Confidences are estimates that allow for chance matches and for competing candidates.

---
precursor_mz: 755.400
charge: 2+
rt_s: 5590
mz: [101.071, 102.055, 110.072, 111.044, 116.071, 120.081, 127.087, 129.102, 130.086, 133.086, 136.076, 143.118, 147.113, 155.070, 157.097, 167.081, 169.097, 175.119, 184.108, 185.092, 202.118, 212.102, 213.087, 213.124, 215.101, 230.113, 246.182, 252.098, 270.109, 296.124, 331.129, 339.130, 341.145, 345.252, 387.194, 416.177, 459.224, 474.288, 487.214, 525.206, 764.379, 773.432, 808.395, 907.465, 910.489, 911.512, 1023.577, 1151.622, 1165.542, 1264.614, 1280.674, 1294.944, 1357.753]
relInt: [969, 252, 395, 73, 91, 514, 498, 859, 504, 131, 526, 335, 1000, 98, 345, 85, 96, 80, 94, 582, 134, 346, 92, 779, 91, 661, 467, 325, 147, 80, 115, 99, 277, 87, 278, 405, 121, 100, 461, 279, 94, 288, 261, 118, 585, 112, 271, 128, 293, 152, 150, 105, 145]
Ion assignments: y1 +K 147.113 | y2 +V 246.182 | y3 +V 345.252 | y4 +E 474.288 | y7 +AVE 773.432 | y8 +H 910.489 | y9 +I 1023.577 | y11 +GA 1151.622 | y12 +E 1280.674 | b2 +[Carbamidomethyl]-AT 230.113 | b4 +EG 416.177 | b5 +A 487.214 | b8 +IHA 808.395 | b9 +V 907.465 | b11 +EE 1165.542 | b12 +V 1264.614 | y1-H2O 129.102 | y1-NH3 130.086 | b2-H2O 212.102 | b3-H2O 341.145 | a1 101.071 | a2 202.118 | Imm-E 102.055 | Imm-H 110.072
Sequence: [Carbamidomethyl]-ATEGAIHAVEEVVK - likely, 70% / other - unlikely, 30%

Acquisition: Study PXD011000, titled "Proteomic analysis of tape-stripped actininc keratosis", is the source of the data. Taxonomy: Homo sapiens. Experimental condition: material: skin stratum corneum (tape strip); clinical group: actinic keratosis lesion. Proteolytic enzyme: trypsin. MS2 spectra: HCD, acquired on Q Exactive.